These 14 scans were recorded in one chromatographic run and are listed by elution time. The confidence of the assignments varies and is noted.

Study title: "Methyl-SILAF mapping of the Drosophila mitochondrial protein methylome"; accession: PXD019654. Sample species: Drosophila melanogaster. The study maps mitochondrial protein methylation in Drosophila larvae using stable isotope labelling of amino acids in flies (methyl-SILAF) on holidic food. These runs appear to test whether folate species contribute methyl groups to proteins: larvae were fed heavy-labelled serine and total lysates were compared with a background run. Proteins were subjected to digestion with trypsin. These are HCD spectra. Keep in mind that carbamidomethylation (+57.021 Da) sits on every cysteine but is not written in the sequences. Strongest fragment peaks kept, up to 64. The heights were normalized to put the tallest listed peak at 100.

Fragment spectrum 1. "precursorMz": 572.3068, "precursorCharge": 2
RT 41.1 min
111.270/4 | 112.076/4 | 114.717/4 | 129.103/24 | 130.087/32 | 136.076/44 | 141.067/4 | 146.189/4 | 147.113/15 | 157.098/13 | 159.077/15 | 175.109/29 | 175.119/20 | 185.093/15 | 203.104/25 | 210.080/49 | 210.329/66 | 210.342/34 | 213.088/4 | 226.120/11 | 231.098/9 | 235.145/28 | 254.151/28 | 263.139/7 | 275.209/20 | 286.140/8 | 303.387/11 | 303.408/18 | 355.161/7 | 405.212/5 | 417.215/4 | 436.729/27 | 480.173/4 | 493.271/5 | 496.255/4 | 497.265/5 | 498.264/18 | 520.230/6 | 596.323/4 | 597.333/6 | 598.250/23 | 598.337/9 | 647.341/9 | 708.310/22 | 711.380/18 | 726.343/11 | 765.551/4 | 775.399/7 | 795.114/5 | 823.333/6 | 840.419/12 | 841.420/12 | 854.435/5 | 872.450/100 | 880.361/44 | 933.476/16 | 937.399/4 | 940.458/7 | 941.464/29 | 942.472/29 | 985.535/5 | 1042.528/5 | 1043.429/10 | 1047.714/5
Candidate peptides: {"ASLPQEQDKK": "99%"}
Ions assigned: 129.103 = y1-H2O+; 130.087 = y1-NH3+; 141.067 = b2-H2O+; 147.113 = y1+; 159.077 = b2+; 254.151 = b3-H2O+; 275.209 = y2+; 355.161 = internal-PQE; 436.729 = y7++; 493.271 = y8++; 598.250 = internal-PQEQD; 647.341 = y5+; 726.343 = internal-PQEQDK; 775.399 = y6+; 854.435 = y7-H2O+; 872.450 = y7+; 985.535 = y8+

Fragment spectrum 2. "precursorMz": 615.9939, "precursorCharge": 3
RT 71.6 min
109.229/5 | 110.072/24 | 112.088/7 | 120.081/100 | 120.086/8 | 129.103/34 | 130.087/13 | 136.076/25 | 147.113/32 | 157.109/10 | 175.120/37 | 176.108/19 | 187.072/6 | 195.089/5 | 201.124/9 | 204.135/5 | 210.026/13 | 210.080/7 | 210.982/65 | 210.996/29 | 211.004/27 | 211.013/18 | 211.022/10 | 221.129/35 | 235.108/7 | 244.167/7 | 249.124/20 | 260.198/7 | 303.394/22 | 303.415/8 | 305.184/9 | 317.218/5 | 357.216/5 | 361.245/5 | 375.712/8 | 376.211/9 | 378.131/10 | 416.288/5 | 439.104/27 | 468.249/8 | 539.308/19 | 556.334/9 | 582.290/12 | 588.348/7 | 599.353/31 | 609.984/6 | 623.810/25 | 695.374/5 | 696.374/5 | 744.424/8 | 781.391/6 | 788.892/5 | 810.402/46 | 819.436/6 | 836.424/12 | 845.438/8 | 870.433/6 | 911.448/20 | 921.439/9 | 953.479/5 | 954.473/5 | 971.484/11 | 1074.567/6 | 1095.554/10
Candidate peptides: {"RILTDYGFEGHPQRR at M+1": "80%", "something else": "20%"}
Ions assigned: 110.072 = H immonium; 112.088 = R-NH3 immonium; 120.081 = F immonium; 136.076 = Y immonium; 157.109 = y1-H2O+; 175.120 = y1+; 375.712 = y6++; 376.211 = y6++ isotope; 539.308 = y4-NH3+; 556.334 = y4+; 599.353 = b5+; 609.984 = precursor-NH3+++; 623.810 = y10++; 819.436 = b7+; 836.424 = y14-NH3++; 1095.554 = b9+

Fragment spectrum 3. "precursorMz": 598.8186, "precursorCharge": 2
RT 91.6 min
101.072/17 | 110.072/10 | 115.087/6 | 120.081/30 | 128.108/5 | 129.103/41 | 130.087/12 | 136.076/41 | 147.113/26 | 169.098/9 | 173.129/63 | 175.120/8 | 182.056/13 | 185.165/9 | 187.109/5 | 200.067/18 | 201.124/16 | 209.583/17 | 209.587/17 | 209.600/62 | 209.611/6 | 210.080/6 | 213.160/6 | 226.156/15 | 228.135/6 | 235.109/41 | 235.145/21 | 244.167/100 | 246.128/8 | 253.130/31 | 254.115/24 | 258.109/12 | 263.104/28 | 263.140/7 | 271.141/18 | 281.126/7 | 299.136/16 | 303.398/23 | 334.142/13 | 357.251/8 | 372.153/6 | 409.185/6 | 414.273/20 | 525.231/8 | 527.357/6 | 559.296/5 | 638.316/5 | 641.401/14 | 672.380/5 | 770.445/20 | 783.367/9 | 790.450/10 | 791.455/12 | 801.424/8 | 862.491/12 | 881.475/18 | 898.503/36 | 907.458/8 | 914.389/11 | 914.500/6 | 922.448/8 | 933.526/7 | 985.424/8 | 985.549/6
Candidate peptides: {"[Formyl]-NGVQENLGLPK": "75%", "something else": "25%"}
Ions assigned: 101.072 = Q immonium; 129.103 = y1-H2O+; 130.087 = y1-NH3+; 147.113 = y1+; 182.056 = b2-H2O+; 200.067 = b2+; 226.156 = y2-H2O+; 244.167 = y2+; 271.141 = a3+; 281.126 = b3-H2O+; 299.136 = b3+; 357.251 = y3+; 372.153 = internal-QEN; 409.185 = b4-H2O+; 414.273 = y4+; 527.357 = y5+; 641.401 = y6+; 770.445 = y7+; 783.367 = b7+; 881.475 = y8-NH3+; 898.503 = y8+

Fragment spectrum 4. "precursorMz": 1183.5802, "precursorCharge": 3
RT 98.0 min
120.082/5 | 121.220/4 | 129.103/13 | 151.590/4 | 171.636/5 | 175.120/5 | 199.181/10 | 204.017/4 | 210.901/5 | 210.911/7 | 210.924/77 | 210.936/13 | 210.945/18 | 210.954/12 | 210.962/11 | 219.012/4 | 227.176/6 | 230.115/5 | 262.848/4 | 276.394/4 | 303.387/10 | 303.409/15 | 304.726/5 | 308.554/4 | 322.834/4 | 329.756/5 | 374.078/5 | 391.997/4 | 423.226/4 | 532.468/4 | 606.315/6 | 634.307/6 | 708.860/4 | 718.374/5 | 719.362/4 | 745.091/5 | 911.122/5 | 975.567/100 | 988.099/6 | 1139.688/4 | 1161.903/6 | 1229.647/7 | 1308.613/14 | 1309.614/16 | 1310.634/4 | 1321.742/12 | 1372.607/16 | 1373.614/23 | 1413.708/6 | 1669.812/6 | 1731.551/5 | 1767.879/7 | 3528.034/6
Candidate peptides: {"LLEDYKNEHGTIVGYQNAKPYEGENLM[Oxidation]FEK at M+3": "60%", "something else": "40%"}
Ions assigned: 120.082 = F immonium; 129.103 = y1-H2O+; 199.181 = a2+; 227.176 = b2+; 423.226 = y3+; 606.315 = a5+; 634.307 = b5+; 1308.613 = y11-CH4SO+; 1309.614 = y11-CH4SO+ isotope; 1310.634 = b23++; 1372.607 = y11+; 1373.614 = y11+ isotope; 1413.708 = b12+

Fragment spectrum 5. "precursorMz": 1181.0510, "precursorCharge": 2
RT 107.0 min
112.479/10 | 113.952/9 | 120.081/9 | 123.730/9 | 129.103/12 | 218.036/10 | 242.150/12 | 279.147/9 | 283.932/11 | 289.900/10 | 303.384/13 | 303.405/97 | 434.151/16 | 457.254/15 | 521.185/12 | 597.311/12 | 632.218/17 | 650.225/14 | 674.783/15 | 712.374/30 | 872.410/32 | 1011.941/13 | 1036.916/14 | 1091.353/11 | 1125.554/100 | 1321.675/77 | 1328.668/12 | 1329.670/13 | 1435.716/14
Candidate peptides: {"CW[Oxidation]ASEIYNPVPGVCPSAPANR": "40%", "something else": "60%"}
Ions assigned: 434.151 = b3+; 457.254 = y4+; 521.185 = b4+; 597.311 = y6-H2O+; 632.218 = b5-H2O+; 650.225 = b5+; 712.374 = y7+; 872.410 = y8+; 1125.554 = y11+; 1321.675 = y13+; 1435.716 = y14+

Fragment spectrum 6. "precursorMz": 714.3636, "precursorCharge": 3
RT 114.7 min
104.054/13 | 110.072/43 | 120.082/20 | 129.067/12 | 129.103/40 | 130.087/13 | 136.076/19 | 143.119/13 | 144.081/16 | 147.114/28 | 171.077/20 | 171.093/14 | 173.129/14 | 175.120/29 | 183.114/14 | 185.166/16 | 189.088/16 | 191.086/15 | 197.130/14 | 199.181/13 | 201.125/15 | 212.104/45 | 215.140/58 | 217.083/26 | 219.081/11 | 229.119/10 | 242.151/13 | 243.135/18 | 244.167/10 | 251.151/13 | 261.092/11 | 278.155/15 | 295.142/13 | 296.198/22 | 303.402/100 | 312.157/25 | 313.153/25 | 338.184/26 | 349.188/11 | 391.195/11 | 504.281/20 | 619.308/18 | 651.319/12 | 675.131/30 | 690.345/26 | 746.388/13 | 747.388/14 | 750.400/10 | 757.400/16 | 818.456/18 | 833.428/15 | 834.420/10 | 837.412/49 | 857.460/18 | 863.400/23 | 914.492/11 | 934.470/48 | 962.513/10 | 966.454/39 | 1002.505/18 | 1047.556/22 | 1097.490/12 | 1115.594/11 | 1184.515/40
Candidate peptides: {"TDPNTVAGSLHITGNLGDVMK at M+1": "85%", "something else": "15%"}
From protein: Lon protease homolog, mitochondrial (Lon, Q7KUT2)
Ions assigned: 104.054 = M immonium; 110.072 = H immonium; 129.103 = y1-H2O+; 130.087 = y1-NH3+; 147.114 = y1+; 189.088 = a2+; 217.083 = b2+; 278.155 = y2+; 833.428 = y8+; 934.470 = y9+; 962.513 = y19++; 1047.556 = y10+

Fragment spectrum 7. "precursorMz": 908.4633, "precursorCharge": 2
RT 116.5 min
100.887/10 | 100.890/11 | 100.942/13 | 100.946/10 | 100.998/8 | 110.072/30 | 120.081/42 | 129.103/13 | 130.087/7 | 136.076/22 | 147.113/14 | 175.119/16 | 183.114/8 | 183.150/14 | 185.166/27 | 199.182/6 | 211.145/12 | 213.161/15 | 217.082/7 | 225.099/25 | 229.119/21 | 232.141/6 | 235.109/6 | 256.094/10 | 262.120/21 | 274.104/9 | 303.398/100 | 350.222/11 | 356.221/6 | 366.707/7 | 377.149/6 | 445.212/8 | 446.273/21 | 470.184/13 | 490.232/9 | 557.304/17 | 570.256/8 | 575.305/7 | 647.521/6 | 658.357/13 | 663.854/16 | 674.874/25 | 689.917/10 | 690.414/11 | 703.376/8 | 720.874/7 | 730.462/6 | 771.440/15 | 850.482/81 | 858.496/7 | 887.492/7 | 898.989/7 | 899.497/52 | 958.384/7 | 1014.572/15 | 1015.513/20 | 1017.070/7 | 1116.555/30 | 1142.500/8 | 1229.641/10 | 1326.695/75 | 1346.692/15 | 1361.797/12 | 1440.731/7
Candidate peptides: {"LDFNPLTDELTGAD[Dehydrated]GKK": "85%", "something else": "15%"}
From protein: Aconitate hydratase, mitochondrial (mAcon1, Q9VIE8)
Ions assigned: 120.081 = F immonium; 129.103 = y1-H2O+; 130.087 = y1-NH3+; 147.113 = y1+; 229.119 = b2+; 377.149 = internal-DFN; 490.232 = b4+; 557.304 = y6+; 570.256 = b5-NH3+; 658.357 = y7+; 663.854 = y13++; 720.874 = y14++; 771.440 = y8+; 1015.513 = y10+; 1116.555 = y11+; 1229.641 = y12+; 1326.695 = y13+; 1440.731 = y14+

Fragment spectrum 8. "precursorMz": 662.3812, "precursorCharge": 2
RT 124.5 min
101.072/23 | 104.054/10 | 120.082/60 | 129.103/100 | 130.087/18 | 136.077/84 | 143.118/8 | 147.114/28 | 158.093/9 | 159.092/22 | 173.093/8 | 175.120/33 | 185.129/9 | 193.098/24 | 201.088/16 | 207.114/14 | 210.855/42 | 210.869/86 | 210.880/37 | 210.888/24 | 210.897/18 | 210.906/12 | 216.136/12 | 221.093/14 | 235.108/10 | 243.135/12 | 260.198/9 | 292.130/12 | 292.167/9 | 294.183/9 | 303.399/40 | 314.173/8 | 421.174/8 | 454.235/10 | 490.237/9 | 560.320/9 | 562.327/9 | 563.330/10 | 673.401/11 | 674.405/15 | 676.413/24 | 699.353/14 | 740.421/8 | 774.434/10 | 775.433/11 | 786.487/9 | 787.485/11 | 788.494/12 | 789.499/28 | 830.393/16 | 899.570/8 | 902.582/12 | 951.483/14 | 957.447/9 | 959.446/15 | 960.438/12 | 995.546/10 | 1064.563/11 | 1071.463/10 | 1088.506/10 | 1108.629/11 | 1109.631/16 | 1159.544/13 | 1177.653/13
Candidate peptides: {"SKLESLVGDLIK plus a sodium ion in place of a proton (+21.982 Da), site not determined": "40%", "something else": "60%"}
Ions assigned: 129.103 = y1-H2O+; 130.087 = y1-NH3+; 147.114 = y1+; 216.136 = b2+; 260.198 = y2+; 951.483 = b9+; 995.546 = y9+; 1064.563 = b10+; 1108.629 = y10+; 1177.653 = b11+

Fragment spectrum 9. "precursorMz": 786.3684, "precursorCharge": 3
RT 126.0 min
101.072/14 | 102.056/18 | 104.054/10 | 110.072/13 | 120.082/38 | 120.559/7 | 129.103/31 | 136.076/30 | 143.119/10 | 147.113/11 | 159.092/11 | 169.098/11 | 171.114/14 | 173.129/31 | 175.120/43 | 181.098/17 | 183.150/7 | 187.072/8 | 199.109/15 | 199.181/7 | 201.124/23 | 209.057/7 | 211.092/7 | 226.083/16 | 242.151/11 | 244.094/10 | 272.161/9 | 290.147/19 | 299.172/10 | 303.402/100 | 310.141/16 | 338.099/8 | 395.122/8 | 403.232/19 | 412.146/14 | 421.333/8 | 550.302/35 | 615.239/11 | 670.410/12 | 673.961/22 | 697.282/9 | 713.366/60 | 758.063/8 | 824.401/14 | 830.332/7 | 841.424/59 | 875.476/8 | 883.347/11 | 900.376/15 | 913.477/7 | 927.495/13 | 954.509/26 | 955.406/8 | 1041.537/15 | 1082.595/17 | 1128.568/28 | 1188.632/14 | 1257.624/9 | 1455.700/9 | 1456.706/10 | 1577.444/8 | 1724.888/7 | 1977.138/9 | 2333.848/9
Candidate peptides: {"ENEGGQVDAPTESSIQYFLDR at M+2": "99%"}
From protein: [Pyruvate dehydrogenase (acetyl-transferring)] kinase, mitochondrial (Pdk, P91622)
Ions assigned: 101.072 = Q immonium; 102.056 = a1+; 120.082 = F immonium; 136.076 = Y immonium; 169.098 = internal-AP; 171.114 = internal-PT-CO; 173.129 = internal-SI-CO; 175.120 = y1+; 181.098 = internal-PT-H2O; 187.072 = internal-EG; 199.109 = internal-PT; 201.124 = internal-SI; 226.083 = b2-H2O+; 242.151 = internal-IQ; 244.094 = b2+; 290.147 = y2+; 403.232 = y3+; 412.146 = b4-H2O+; 550.302 = y4+; 615.239 = b6+; 697.282 = b7-NH3+; 713.366 = y5+; 824.401 = y6-NH3+; 841.424 = y6+; 883.347 = b9-NH3+; 900.376 = b9+; 954.509 = y7+; 1041.537 = y8+; 1128.568 = y9+; 1257.624 = y10+

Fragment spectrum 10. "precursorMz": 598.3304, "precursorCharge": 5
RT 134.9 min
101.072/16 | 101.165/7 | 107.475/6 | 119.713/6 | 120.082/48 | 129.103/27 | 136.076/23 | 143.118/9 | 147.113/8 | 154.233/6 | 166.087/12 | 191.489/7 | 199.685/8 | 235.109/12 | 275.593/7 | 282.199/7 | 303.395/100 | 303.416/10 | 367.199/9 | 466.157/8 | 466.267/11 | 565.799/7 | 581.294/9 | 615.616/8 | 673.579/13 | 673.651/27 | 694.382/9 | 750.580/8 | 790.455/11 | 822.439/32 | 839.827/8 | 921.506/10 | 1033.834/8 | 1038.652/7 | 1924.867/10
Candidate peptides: {"LKKPNWNPFNVLQTNAAQVGALDVGYK at M+2": "85%", "something else": "15%"}
Ions assigned: 101.072 = Q immonium; 120.082 = F immonium; 129.103 = y1-H2O+; 136.076 = Y immonium; 147.113 = y1+; 367.199 = y3+; 466.267 = y4+; 581.294 = y5+; 694.382 = y6+; 822.439 = y8+; 921.506 = y9+

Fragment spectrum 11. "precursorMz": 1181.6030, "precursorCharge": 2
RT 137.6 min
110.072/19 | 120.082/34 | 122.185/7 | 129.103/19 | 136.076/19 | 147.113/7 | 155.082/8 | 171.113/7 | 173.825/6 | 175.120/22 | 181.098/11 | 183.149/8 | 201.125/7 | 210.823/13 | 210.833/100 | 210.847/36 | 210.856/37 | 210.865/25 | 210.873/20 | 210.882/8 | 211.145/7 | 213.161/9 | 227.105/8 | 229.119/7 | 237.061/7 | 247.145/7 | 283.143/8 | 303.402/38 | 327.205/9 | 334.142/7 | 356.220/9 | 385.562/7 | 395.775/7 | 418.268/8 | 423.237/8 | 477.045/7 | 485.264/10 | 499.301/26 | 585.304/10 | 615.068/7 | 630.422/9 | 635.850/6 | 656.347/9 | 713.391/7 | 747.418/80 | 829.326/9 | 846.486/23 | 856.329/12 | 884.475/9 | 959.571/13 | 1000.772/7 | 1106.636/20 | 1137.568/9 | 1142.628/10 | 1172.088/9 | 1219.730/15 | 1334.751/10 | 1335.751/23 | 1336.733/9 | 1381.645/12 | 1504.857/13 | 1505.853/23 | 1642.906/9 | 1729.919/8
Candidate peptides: {"EDAMTNGHGIDLFIVPGVAFTR at M+2": "90%"}
Ions assigned: 110.072 = H immonium; 120.082 = F immonium; 175.120 = y1+; 423.237 = y3+; 747.418 = y7+; 846.486 = y8+; 856.329 = b8+; 959.571 = y9+; 1106.636 = y10+; 1172.088 = precursor-NH3++; 1219.730 = y11+; 1334.751 = y12+; 1335.751 = y12+ isotope; 1504.857 = y14+; 1505.853 = y14+ isotope

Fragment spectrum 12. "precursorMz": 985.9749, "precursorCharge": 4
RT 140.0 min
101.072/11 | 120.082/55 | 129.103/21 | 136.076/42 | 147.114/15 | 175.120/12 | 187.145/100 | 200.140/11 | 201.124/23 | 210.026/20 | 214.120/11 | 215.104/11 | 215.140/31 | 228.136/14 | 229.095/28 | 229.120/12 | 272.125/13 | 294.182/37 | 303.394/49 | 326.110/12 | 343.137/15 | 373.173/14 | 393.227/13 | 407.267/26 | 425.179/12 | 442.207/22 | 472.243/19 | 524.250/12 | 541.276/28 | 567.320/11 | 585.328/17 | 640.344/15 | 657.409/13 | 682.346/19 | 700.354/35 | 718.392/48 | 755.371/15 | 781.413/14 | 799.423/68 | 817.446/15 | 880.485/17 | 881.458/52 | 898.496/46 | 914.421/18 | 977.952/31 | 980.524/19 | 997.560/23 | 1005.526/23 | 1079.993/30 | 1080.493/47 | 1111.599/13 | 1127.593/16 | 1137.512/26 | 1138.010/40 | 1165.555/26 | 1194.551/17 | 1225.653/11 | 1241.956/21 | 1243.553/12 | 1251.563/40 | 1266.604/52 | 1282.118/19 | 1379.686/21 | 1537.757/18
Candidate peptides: {"VGDSLLDVVVNNNVDLDGFGACEGTLTCSTCHLIFK at M+1": "90%"}
From protein: Adrenodoxin-like protein 2, mitochondrial (Fdx2, Q8SZA8)
Ions assigned: 120.082 = F immonium; 129.103 = a2+; 147.114 = y1+; 187.145 = internal-TL-CO; 201.124 = internal-SL; 214.120 = internal-VN; 215.104 = internal-DV; 215.140 = internal-TL; 229.095 = internal-NN; 229.120 = internal-LD; 272.125 = b3+; 294.182 = y2+; 343.137 = internal-NNN; 373.173 = internal-GDSL; 407.267 = y3+; 442.207 = internal-VNNN; 472.243 = b5+; 567.320 = b6-H2O+; 585.328 = b6+; 657.409 = y5+; 682.346 = b7-H2O+; 700.354 = b7+; 781.413 = b8-H2O+; 799.423 = b8+; 817.446 = y6+; 880.485 = b9-H2O+; 898.496 = b9+; 977.952 = y17++; 997.560 = b10+; 1005.526 = y8+; 1079.993 = y19++; 1080.493 = y19++ isotope; 1111.599 = b11+; 1137.512 = y20++; 1138.010 = y20++ isotope; 1165.555 = y9+; 1225.653 = b12+; 1251.563 = y22++; 1266.604 = y10+; 1379.686 = y11+; 1537.757 = y13+

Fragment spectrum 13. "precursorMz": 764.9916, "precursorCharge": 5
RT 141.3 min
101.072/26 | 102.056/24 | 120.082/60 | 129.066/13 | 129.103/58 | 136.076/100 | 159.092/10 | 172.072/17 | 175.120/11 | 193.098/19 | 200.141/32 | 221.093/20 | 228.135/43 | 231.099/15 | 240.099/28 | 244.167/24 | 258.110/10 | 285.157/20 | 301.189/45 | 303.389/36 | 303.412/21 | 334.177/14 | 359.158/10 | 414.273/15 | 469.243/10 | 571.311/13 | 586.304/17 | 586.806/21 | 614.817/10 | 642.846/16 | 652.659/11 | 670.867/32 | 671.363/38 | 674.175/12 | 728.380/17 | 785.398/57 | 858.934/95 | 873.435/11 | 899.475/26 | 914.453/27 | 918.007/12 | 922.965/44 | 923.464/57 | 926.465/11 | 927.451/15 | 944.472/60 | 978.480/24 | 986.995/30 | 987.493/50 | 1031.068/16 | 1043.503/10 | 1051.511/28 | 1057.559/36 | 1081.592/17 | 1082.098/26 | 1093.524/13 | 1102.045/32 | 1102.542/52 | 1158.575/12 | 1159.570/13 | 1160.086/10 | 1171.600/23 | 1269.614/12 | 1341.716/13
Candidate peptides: {"NGTTLKEEAINLGYLTEQQFNDWVRPEQMLGPK at M+1": "99%"}
From protein: fumarate hydratase (Fum1, Q8SXM1)
Ions assigned: 101.072 = Q immonium; 102.056 = E immonium; 120.082 = F immonium; 129.103 = y1-H2O+; 136.076 = Y immonium; 159.092 = W immonium; 172.072 = b2+; 193.098 = internal-GY-CO; 200.141 = internal-IN-CO; 221.093 = internal-GY; 228.135 = internal-IN; 231.099 = internal-TE; 240.099 = internal-EQ-H2O; 244.167 = y2+; 258.110 = internal-EQ; 285.157 = internal-NLG; 301.189 = y3+; 334.177 = internal-LGY; 359.158 = internal-TEQ; 414.273 = y4+; 469.243 = b5-H2O+; 586.304 = b11++; 586.806 = b11++ isotope; 642.846 = b12++; 670.867 = y11++; 671.363 = b13++; 728.380 = y12++; 785.398 = y13++; 858.934 = y14++; 873.435 = b8+; 899.475 = y8+; 914.453 = y15-NH3++; 922.965 = y15++; 923.464 = y15++ isotope; 926.465 = b9-H2O+; 927.451 = b9-NH3+; 944.472 = b9+; 978.480 = y16-NH3++; 986.995 = y16++; 987.493 = y16++ isotope; 1051.511 = y17++; 1057.559 = b10+; 1093.524 = y18-NH3++; 1102.045 = y18++; 1102.542 = y18++ isotope; 1158.575 = y19++; 1171.600 = b11+; 1341.716 = b13+

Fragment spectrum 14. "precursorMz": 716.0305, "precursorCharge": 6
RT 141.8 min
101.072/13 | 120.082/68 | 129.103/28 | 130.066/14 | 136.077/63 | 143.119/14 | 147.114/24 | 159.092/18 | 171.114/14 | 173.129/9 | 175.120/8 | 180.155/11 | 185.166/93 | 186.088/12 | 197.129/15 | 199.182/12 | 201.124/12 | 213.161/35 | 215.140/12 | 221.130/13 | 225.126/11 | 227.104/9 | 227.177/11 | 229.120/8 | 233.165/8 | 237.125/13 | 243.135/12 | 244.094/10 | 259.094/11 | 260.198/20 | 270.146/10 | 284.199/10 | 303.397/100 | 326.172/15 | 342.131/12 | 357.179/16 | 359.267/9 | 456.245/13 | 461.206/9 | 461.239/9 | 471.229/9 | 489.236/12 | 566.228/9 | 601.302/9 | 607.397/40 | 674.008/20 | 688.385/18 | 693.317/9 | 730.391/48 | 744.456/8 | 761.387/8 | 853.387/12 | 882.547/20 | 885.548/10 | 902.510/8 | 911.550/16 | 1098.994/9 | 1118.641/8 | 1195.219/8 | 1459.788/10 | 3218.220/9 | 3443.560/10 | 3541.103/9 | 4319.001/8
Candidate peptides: {"ELTYWDTGLDYSLLHYIGQQSVTFPEDFNIHPHLLK at M+1": "60%", "something else": "40%"}
Ions assigned: 101.072 = Q immonium; 120.082 = F immonium; 129.103 = y1-H2O+; 136.077 = Y immonium; 147.114 = y1+; 159.092 = W immonium; 215.140 = a2+; 225.126 = b2-H2O+; 243.135 = b2+; 260.198 = y2+; 326.172 = b3-H2O+; 342.131 = internal-PED; 489.236 = b4-H2O+; 566.228 = internal-TYWD; 607.397 = y5+; 730.391 = y12++; 744.456 = y6+; 1459.788 = y12+